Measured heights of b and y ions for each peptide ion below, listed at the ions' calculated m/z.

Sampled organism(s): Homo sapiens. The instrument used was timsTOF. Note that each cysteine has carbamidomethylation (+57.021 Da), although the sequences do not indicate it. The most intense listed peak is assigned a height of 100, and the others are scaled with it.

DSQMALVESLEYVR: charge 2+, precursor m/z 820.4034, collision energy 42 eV
274.187=44 <y(2)>
331.125=40 <b(3)>
437.251=58 <y(3)>
462.165=46 <b(4)>
533.202=100 <b(5)>
566.293=34 <y(4)>
646.286=68 <b(6)>
679.377=25 <y(5)>
745.355=49 <b(7)>
766.409=49 <y(6)>
874.398=29 <b(8)>
895.452=40 <y(7)>
994.520=51 <y(8)>
1107.604=53 <y(9)>
1178.642=6 <y(10)>
1309.682=47 <y(11)>

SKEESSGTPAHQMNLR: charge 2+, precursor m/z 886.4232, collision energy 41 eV
402.246=58 <y(3)>
474.219=44 <b(4)>
533.286=73 <y(4)>
561.251=46 <b(5)>
648.284=35 <b(6)>
661.345=100 <y(5)>
705.305=32 <b(7)>
798.404=45 <y(6)>
806.353=87 <b(8)>
869.441=40 <y(7)>
966.494=85 <y(8)>
974.443=9 <b(10)>
1067.542=54 <y(9)>
1111.501=28 <b(11)>
1124.563=59 <y(10)>
1239.560=33 <b(12)>

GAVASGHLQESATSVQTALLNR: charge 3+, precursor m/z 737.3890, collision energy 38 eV
402.246=27 <y(3)>
443.225=53 <b(6)>
515.330=55 <y(4)>
554.773=84 <b(12)^2+>
580.284=43 <b(7)>
586.367=56 <y(5)>
630.849=7 <y(12)^2+>
648.813=28 <b(14)^2+>
687.415=35 <y(6)>
693.368=21 <b(8)>
695.370=29 <y(13)^2+>
815.473=100 <y(7)>
821.426=42 <b(9)>
914.542=26 <y(8)>
992.016=52 <y(19)^2+>
1001.574=35 <y(9)>
1018.524=32 <b(21)^2+>
1102.621=60 <y(10)>
1108.538=59 <b(12)>
1173.659=8 <y(11)>
1209.586=28 <b(13)>
1395.686=16 <b(15)>
1523.745=36 <b(16)>

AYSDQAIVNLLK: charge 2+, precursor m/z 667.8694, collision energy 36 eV
235.108=52 <b(2)>
260.197=68 <y(2)>
322.140=56 <b(3)>
373.281=50 <y(3)>
437.167=43 <b(4)>
487.324=94 <y(4)>
586.392=100 <y(5)>
636.262=16 <b(6)>
699.476=46 <y(6)>
770.513=92 <y(7)>
848.415=28 <b(8)>
898.572=34 <y(8)>
1013.599=64 <y(9)>
1100.631=74 <y(10)>
1263.694=33 <y(11)>

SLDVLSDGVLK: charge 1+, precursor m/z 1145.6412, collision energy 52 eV
260.197=21 <y(2)>
359.265=47 <y(3)>
416.287=75 <y(4)>
528.303=86 <b(5)>
531.314=100 <y(5)>
615.335=49 <b(6)>
618.346=92 <y(6)>
787.383=21 <b(8)>
886.452=64 <b(9)>

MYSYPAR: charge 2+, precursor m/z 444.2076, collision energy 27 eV
295.111=26 <b(2)>
343.209=30 <y(3)>
382.143=8 <b(3)>
506.272=22 <y(4)>
593.304=100 <y(5)>
756.367=21 <y(6)>

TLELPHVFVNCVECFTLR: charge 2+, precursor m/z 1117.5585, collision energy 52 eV
536.319=24 <y(4)>
691.377=58 <b(6)>
696.350=29 <y(5)>
790.446=55 <b(7)>
937.514=28 <b(8)>
1036.583=100 <b(9)>
1198.534=19 <y(9)>
1543.740=8 <y(12)>

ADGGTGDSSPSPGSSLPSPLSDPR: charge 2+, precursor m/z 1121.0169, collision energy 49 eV
272.172=100 <y(2)>
474.231=18 <y(4)>
574.210=43 <b(7)>
587.315=66 <y(5)>
661.242=53 <b(8)>
684.367=41 <y(6)>
748.274=43 <b(9)>
868.452=93 <y(8)>
932.359=47 <b(11)>
981.536=29 <y(9)>
1068.568=65 <y(10)>
1086.433=37 <b(13)>
1309.675=80 <y(13)>
1373.582=22 <b(16)>
1493.759=20 <y(15)>

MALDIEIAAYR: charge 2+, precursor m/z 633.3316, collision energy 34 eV
431.196=52 <b(4)>
480.257=87 <y(4)>
544.280=21 <b(5)>
593.341=58 <y(5)>
722.383=100 <y(6)>
835.467=61 <y(7)>
950.494=37 <y(8)>
1063.578=47 <y(9)>
1134.615=15 <y(10)>

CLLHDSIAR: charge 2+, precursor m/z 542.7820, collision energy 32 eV
387.206=32 <b(3)>
446.272=22 <y(4)>
561.299=97 <y(5)>
639.292=18 <b(5)>
698.358=100 <y(6)>
726.324=4 <b(6)>
811.442=36 <y(7)>
839.408=13 <b(7)>
910.445=26 <b(8)>
924.526=21 <y(8)>

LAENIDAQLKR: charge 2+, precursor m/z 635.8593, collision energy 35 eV
428.214=100 <b(4)>
544.357=43 <y(4)>
615.394=99 <y(5)>
730.421=54 <y(6)>
843.505=35 <y(7)>
957.548=22 <y(8)>
1086.590=28 <y(9)>
1157.627=23 <y(10)>

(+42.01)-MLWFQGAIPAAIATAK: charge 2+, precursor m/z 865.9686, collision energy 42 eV
287.142=28 <b(2)>
390.235=42 <y(4)>
473.222=44 <b(3)>
503.319=76 <y(5)>
574.356=38 <y(6)>
620.290=7 <b(4)>
742.446=100 <y(8)>
748.349=32 <b(5)>
983.588=10 <y(11)>
1111.647=32 <y(12)>

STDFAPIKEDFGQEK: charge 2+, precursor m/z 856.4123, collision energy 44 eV
304.114=100 <b(3)>
451.182=60 <b(4)>
522.219=84 <b(5)>
608.304=54 <y(5)>
723.331=64 <y(6)>
852.373=68 <y(7)>
980.468=39 <y(8)>
989.494=23 <b(9)>
1093.552=10 <y(9)>
1190.605=47 <y(10)>
1261.642=11 <y(11)>
1436.669=47 <b(13)>